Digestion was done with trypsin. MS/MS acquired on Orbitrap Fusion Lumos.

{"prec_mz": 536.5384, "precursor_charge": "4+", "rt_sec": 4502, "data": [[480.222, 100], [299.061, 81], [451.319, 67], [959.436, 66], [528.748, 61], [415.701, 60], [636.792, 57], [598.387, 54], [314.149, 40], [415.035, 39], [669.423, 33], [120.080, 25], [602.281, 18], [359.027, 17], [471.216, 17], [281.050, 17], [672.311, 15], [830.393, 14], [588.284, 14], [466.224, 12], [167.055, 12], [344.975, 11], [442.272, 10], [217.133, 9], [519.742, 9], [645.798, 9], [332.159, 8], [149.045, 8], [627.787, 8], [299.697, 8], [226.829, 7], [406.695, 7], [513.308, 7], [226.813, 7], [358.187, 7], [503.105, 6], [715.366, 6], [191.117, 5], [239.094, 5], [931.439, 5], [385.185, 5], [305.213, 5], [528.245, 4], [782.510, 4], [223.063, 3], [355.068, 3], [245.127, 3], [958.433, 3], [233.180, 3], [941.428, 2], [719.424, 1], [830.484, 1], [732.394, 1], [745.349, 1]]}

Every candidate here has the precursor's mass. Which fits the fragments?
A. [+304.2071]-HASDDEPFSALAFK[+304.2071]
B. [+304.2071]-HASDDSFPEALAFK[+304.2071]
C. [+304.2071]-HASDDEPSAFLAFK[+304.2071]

Which one? A, [+304.2071]-HASDDEPFSALAFK[+304.2071].

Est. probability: 99%
Peaks accounted for: 451.319: y1, 598.387: y2, 299.697: y2^2, 669.423: y3, 782.510: y4, 442.272: b1, 513.308: b2, 715.366: b4, 358.187: b4^2, 830.393: b5, 415.701: b5^2, 959.436: b6, 480.222: b6^2, 528.748: b7^2, 602.281: b8^2, 645.798: b9^2, 406.695: b5-H2O^2, 941.428: b6-H2O, 471.216: b6-H2O^2, 519.742: b7-H2O^2, 636.792: b9-H2O^2, 672.311: b10-H2O^2, 931.439: a6, 217.133: internal PF-CO, 245.127: internal PF, 314.149: internal PFS-H2O, 332.159: internal PFS, 120.080: Imm-F, 305.213: whole tag